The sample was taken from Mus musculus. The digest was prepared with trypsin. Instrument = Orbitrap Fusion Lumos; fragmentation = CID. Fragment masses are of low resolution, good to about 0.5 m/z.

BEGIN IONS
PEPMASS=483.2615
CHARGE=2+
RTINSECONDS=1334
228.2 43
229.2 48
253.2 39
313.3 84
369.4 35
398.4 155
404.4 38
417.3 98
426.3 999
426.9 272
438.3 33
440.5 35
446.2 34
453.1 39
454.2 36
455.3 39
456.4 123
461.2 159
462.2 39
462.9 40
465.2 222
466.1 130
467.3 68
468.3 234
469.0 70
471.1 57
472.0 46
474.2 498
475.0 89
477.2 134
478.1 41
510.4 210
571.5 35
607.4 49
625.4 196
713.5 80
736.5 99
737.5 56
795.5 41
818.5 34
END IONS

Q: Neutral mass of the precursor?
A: The expression (m/z − 1.00728) × 2 evaluates to 964.508 Da.

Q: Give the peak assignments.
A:
228.2 → b3
253.2 → y2
313.3 → y5²⁺ or a4
398.4 → y7²⁺
426.9 → y8²⁺
438.3 → b5-H2O
456.4 → b5
474.2 → p-H2O²⁺
510.4 → y4
607.4 → y5-H2O
625.4 → y5
713.5 → b7
795.5 → y7

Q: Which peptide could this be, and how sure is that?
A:
* LGGLDTRPH, 0.99

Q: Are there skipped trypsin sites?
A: No, none.

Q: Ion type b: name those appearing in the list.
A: b3, b5 and b7.

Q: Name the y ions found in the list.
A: y2, y4, y5, y7 and y8.